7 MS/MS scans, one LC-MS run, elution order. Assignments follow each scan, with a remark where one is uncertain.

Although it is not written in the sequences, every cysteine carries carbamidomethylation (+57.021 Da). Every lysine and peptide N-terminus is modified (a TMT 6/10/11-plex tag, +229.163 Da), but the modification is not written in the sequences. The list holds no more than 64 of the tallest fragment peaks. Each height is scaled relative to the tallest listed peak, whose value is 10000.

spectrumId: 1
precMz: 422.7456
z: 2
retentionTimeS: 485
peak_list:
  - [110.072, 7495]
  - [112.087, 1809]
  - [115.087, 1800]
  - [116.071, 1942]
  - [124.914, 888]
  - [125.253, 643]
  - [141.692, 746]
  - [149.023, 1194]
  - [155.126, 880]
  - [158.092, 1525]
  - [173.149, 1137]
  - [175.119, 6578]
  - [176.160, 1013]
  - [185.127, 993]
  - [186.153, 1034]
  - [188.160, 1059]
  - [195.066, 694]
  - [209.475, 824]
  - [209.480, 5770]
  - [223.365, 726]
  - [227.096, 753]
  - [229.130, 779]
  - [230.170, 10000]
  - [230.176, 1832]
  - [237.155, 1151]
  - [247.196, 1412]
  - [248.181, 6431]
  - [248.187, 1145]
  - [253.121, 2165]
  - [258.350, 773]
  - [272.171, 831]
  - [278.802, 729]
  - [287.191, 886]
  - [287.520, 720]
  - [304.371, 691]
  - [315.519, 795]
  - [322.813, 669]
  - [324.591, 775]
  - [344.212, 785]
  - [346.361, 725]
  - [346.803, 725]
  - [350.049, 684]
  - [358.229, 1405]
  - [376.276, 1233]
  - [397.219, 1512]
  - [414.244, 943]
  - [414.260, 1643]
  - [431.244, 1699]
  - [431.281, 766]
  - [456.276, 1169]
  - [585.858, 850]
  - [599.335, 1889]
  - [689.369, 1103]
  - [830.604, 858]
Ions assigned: no ion series assigned
Top candidate: unidentified

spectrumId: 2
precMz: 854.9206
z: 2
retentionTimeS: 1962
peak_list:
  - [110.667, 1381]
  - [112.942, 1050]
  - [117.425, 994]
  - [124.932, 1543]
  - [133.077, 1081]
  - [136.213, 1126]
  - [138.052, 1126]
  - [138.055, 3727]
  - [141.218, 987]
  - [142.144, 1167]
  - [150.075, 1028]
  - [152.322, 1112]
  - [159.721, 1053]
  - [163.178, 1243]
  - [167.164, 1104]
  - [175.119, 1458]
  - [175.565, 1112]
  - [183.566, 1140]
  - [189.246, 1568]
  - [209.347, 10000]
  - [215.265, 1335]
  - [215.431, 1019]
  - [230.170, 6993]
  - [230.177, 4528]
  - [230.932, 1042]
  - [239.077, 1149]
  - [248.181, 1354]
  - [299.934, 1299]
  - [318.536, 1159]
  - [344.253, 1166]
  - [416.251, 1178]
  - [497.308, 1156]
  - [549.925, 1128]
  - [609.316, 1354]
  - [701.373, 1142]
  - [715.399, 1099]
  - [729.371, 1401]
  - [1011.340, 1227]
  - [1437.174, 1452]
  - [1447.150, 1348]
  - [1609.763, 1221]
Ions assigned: no ion series assigned
Top candidate: none found

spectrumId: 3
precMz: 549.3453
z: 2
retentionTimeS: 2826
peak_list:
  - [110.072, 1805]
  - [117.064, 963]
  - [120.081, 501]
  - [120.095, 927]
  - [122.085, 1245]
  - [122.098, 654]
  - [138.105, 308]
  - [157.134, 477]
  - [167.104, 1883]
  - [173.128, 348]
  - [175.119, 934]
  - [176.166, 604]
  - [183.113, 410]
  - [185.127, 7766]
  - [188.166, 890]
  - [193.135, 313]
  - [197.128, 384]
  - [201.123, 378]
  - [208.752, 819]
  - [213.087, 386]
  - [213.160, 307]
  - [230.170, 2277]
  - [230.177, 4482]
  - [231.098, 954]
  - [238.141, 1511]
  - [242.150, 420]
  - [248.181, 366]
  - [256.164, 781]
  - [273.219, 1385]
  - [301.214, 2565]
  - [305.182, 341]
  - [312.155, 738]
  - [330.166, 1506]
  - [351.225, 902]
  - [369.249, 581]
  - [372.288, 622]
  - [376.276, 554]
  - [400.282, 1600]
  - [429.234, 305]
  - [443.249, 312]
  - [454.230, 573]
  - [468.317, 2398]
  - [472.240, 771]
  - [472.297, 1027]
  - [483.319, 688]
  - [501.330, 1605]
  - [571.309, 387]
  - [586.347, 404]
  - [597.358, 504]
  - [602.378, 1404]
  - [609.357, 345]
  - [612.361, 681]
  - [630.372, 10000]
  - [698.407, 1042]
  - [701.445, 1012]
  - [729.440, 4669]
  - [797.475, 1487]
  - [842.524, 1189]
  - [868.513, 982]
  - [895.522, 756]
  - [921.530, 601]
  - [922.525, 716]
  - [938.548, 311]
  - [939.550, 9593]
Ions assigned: no ion series assigned
Top candidate: none found

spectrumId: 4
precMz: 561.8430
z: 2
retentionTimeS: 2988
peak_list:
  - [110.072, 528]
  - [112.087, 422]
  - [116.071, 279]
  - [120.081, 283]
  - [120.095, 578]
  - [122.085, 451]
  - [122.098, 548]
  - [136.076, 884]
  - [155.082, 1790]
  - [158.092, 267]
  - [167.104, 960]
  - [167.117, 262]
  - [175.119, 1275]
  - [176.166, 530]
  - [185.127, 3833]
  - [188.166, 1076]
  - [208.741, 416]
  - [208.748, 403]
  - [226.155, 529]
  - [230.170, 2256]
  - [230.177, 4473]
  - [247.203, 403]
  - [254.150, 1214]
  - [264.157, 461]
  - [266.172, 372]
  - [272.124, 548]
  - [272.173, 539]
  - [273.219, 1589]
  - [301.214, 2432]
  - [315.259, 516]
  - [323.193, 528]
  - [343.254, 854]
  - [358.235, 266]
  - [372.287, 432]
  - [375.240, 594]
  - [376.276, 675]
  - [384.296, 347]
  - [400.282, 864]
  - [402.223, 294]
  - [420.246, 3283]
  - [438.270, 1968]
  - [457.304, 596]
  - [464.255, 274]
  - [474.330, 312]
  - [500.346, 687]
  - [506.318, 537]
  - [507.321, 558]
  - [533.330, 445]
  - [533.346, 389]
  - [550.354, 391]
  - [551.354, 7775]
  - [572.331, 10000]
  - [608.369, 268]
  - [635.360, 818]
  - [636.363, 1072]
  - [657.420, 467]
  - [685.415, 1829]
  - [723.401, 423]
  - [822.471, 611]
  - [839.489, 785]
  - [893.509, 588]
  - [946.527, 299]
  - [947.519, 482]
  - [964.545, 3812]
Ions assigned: no ion series assigned
Top candidate: not identified

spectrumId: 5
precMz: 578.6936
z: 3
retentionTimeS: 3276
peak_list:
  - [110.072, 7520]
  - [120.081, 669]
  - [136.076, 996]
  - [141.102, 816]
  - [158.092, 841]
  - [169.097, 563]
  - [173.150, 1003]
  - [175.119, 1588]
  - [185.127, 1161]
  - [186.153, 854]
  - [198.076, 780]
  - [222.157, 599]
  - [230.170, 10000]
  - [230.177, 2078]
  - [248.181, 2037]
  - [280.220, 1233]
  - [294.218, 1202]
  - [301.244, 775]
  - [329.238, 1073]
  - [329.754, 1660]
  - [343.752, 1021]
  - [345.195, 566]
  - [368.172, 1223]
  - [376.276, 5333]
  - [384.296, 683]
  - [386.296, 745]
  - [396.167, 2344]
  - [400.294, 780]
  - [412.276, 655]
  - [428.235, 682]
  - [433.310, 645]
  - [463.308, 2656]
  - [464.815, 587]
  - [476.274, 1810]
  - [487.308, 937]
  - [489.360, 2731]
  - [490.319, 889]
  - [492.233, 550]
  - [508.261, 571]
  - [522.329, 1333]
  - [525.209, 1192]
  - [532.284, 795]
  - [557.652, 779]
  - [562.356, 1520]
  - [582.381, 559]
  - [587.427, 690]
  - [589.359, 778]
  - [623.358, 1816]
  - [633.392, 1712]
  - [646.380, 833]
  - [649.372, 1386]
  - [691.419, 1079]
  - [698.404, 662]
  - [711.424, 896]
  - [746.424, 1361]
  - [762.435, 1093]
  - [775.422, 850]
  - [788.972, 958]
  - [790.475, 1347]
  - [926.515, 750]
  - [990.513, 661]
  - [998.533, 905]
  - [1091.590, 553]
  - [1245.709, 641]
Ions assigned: y1 at 175.119 | b1 at 587.427 | b1^2 at 294.218 | b2^2 at 343.752 | b3^2 at 400.294 | b4^2 at 464.815 | y1-17 at 158.092 | intact tag at 230.170
Top candidate: KVLEKCNR (tentative)

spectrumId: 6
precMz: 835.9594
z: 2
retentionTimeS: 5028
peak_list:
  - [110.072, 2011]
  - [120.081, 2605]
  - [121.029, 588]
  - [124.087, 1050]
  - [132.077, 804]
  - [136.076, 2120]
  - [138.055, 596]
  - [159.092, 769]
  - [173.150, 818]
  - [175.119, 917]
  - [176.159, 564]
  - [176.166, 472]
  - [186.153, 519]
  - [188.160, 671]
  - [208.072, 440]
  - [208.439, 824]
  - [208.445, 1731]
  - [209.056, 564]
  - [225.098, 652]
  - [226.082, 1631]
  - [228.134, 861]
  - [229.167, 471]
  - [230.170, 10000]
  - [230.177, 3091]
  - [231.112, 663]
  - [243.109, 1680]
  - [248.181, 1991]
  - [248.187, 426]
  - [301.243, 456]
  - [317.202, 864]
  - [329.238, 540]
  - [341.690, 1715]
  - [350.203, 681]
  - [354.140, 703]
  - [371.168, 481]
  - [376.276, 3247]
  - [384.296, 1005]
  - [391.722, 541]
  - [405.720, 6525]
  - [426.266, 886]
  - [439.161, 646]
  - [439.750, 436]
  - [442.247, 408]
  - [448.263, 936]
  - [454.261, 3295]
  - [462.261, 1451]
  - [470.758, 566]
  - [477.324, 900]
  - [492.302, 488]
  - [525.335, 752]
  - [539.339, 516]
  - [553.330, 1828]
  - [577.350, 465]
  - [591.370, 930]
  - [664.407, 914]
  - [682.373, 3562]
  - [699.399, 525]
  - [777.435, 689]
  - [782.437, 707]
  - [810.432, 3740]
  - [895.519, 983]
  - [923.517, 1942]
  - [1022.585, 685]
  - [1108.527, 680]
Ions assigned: b1 at 317.202 | b2 at 454.261 | b3 at 553.330 | b4 at 682.373 | b5 at 810.432 | b6 at 923.517 | b6^2 at 462.261 | b7 at 1022.585 | a2 at 426.266 | a3 at 525.335 | a5 at 782.437 | a6 at 895.519 | int(QNQ) at 371.168 | imm H at 110.072 | imm F at 120.081 | intact tag at 230.170
Top candidate: SHVEQLVQNQFI (leaning)

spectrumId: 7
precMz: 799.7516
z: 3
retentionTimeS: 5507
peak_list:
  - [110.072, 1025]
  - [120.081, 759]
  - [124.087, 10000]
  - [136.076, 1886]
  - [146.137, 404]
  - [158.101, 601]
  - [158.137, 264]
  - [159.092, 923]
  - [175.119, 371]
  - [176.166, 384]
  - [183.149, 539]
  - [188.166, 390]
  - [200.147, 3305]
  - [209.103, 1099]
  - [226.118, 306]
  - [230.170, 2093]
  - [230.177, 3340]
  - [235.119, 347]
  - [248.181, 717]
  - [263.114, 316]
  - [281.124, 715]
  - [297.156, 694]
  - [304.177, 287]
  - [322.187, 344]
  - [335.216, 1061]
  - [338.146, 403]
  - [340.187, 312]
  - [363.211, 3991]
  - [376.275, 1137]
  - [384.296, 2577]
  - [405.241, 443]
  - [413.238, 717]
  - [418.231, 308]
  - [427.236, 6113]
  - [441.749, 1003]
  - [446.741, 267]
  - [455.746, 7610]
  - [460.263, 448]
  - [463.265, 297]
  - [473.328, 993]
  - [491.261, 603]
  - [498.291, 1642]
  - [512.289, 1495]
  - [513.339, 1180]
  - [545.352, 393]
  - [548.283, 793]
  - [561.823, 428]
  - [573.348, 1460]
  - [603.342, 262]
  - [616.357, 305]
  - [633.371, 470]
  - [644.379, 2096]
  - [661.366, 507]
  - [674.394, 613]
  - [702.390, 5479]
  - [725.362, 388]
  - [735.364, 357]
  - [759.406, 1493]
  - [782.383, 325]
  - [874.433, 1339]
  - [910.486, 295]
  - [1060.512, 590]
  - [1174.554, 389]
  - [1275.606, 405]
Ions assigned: no ion series assigned
Top candidate: not identified

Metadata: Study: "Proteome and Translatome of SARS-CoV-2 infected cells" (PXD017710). The origin of the sample is Homo sapiens. The sample: run type: fraction series; material: cells; fraction: 4. Enzymatic digestion was performed using trypsin. The mass spectrometer used was Q Exactive HF, with HCD as the fragmentation method.